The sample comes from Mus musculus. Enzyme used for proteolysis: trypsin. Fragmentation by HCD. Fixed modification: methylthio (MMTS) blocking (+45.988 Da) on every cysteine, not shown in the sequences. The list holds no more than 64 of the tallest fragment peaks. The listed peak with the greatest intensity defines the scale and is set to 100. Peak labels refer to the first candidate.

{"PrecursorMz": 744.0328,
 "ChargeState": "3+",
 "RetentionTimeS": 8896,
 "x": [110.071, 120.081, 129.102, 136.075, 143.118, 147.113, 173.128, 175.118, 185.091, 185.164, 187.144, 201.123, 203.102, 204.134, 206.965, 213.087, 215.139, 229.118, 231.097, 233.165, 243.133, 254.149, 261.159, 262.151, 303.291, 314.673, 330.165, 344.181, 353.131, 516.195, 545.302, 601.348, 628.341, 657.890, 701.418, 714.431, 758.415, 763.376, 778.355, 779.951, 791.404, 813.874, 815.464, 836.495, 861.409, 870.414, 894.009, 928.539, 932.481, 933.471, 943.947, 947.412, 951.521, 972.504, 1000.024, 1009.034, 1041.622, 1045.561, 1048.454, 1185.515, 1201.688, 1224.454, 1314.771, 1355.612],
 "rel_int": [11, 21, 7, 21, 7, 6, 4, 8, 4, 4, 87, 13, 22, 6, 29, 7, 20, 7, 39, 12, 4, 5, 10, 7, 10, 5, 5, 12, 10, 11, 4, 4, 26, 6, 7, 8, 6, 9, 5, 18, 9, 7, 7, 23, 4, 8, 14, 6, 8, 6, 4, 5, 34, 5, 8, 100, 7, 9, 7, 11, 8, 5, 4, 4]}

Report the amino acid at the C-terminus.
K = lysine.

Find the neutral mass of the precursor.
(m/z − 1.00728) × 3 = 2229.077 Da.

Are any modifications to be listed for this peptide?
No.

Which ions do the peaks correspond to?
y1 147.113, y2 204.134, y3 353.131, y4 516.195, y8 947.412, y9 1048.454, y10 1185.515, y12 1355.612, y14++ 778.355, y15++ 813.874, y16++ 870.414, y17++ 943.947, b2 231.097, b3 344.181, b9 932.481, b10 1045.561, y1-H2O 129.102, y16-H2O++ 861.409, b2-H2O 213.087, a2 203.102, H immonium 110.071, F immonium 120.081, Y immonium 136.075

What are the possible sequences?
TELFIAAEGIHTGQFVYCGK
Posterior probability: 0.90
Alternatives: n/a